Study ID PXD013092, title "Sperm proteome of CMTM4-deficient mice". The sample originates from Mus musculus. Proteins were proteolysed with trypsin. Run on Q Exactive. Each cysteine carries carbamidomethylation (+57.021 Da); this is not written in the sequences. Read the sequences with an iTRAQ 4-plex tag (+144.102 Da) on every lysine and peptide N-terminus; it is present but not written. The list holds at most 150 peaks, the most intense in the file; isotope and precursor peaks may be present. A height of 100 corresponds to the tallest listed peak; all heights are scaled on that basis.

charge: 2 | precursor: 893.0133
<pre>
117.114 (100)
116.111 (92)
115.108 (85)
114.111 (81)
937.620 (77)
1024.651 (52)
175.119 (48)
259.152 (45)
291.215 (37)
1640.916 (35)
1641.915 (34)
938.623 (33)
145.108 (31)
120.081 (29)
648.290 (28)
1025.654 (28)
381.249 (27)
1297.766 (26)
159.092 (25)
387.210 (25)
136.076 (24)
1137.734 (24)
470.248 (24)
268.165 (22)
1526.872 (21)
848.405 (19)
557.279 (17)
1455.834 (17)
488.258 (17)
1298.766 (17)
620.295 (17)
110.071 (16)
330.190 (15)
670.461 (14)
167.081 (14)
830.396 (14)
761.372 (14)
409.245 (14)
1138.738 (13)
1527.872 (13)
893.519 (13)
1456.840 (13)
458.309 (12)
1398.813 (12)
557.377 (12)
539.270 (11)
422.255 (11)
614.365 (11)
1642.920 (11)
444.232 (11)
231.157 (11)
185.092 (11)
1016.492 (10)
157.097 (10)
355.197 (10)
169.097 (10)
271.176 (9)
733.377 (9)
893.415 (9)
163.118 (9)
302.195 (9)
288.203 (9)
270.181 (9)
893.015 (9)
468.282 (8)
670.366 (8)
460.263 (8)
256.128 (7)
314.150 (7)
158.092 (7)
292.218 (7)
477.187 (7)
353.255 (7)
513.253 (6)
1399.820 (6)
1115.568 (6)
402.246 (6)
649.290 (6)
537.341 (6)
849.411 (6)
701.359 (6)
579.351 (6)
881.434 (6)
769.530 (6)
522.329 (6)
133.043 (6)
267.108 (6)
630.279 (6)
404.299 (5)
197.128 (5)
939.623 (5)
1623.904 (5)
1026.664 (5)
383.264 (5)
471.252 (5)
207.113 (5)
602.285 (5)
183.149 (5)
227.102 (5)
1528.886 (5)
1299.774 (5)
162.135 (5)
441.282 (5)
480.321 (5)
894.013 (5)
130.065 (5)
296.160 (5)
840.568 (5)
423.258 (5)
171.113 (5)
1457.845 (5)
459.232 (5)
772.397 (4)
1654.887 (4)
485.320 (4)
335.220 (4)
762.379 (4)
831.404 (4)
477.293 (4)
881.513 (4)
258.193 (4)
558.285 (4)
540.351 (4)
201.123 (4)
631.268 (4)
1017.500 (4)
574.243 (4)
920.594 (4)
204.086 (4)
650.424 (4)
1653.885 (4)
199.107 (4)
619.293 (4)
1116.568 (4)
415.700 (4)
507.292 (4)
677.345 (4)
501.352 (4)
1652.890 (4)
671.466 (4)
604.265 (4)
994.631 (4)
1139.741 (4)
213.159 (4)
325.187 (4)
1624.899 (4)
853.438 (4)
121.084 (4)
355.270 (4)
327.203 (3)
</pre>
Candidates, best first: {"NAGTCLSPAVIVGLLR": "99%"}
Modifications: only the fixed ones
Elemental formula: C75[13C]3H137N22[15N]O22S
Monoisotopic mass: 1784.0100 Da
Matched intensity: 72%
Backbone bonds with an ion: 14 of 15
Measured neutral mass: 1784.012 Da
Residues the ladder does not order: G13-L14
Assignments:
| m/z | ion |
|---|---|
| 175.119 | y(1) |
| 288.203 | y(2) |
| 458.309 | y(4) |
| 557.377 | y(5) |
| 670.461 | y(6) |
| 769.530 | y(7) |
| 840.568 | y(8) |
| 937.620 | y(9) |
| 1024.651 | y(10) |
| 1137.734 | y(11) |
| 1297.766 | y(12) |
| 1398.813 | y(13) |
| 1455.834 | y(14) |
| 1526.872 | y(15) |
| 259.152 | b(1) |
| 330.190 | b(2) |
| 387.210 | b(3) |
| 488.258 | b(4) |
| 648.290 | b(5) |
| 761.372 | b(6) |
| 848.405 | b(7) |
| 1016.492 | b(9) |
| 1115.568 | b(10) |
| 158.092 | y(1)-NH3 |
| 271.176 | y(2)-NH3 |
| 441.282 | y(4)-NH3 |
| 540.351 | y(5)-NH3 |
| 920.594 | y(9)-NH3 |
| 470.248 | b(4)-H2O |
| 630.279 | b(5)-H2O |
| 631.268 | b(5)-NH3 |
| 830.396 | b(7)-H2O |
| 231.157 | a(1) |
| 302.195 | a(2) |
| 460.263 | a(4) |
| 620.295 | a(5) |
| 733.377 | a(6) |
| 893.015 | precursor(2+) |
| 157.097 | int. VG |
| 167.081 | int. SP-H2O |
| 169.097 | int. PA |
| 171.113 | int. AV |
| 185.092 | int. SP |
| 201.123 | int. LS |
| 213.159 | int. VI |
| 256.128 | int. SPA |
| 268.165 | int. PAV |
| 270.181 | int. IVG |
| 355.197 | int. SPAV |
| 381.249 | int. PAVI |
| 383.264 | int. AVIV |
| 480.321 | int. PAVIV |
| 537.341 | int. PAVIVG |
| 133.043 | Imm-C(cam) |
| 145.108 | cleaved tag |
| 114.111 | reporter ion |
| 115.108 | reporter ion |
| 116.111 | reporter ion |
| 117.114 | reporter ion |
| 471.252 | b(4)-H2O isotope |
| 649.290 | b(5) isotope |
| 671.466 | y(6) isotope |
| 762.379 | b(6) isotope |
| 831.404 | b(7)-H2O isotope |
| 849.411 | b(7) isotope |
| 893.519 | precursor(2+) isotope |
| 894.013 | precursor(2+) 2nd isotope |
| 938.623 | y(9) isotope |
| 939.623 | y(9) 2nd isotope |
| 1017.500 | b(9) isotope |
| 1025.654 | y(10) isotope |
| 1026.664 | y(10) 2nd isotope |
| 1116.568 | b(10) isotope |
| 1138.738 | y(11) isotope |
| 1139.741 | y(11) 2nd isotope |
| 1298.766 | y(12) isotope |
| 1299.774 | y(12) 2nd isotope |
| 1399.820 | y(13) isotope |
| 1456.840 | y(14) isotope |
| 1457.845 | y(14) 2nd isotope |
| 1527.872 | y(15) isotope |
| 1528.886 | y(15) 2nd isotope |